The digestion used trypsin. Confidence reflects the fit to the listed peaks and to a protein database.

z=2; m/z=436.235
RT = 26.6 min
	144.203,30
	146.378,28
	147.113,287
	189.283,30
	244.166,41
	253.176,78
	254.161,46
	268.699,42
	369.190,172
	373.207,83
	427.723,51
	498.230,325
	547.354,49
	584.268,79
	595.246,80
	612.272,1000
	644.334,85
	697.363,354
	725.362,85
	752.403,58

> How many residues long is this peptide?
It has 7 residues.

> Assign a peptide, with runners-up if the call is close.
RPDENIK (0.98)

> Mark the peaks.
y1 = 147.11 | b2 = 254.16 | b3 = 369.19 | parent-NH3²⁺ = 427.72 | b4 = 498.23 | b5-NH3 = 595.25 | b5 = 612.27 | a6 = 697.36 | b6 = 725.36